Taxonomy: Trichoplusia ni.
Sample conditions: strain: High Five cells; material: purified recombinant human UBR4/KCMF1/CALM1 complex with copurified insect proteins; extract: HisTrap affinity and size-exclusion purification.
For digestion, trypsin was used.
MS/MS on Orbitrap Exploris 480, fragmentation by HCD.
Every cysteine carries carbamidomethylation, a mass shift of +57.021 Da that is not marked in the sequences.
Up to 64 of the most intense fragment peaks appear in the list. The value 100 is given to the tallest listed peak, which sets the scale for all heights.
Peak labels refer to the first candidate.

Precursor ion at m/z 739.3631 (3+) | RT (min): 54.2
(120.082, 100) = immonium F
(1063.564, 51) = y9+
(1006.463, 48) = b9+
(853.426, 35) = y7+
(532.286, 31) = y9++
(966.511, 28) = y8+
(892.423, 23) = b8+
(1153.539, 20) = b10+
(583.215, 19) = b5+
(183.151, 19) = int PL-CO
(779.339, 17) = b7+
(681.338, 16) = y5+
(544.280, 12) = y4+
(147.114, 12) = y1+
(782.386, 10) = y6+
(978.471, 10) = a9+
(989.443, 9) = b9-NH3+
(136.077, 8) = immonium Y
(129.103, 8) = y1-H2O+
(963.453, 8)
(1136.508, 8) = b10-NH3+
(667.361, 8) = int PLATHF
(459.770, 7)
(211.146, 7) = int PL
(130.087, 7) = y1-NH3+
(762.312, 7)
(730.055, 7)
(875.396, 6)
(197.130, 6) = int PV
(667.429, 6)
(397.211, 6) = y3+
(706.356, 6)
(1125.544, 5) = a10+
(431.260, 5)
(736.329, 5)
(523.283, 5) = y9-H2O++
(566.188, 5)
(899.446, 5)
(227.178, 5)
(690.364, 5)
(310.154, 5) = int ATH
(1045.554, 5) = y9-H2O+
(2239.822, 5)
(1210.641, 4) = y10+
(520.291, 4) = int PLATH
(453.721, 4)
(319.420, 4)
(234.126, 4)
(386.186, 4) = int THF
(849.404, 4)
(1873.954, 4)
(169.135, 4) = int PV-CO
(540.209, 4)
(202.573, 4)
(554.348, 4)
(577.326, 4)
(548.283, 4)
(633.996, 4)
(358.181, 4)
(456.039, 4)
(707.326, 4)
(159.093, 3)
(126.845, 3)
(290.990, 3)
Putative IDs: {"(carb)-GSEEHPVINFPLATHFSYK": "80%"}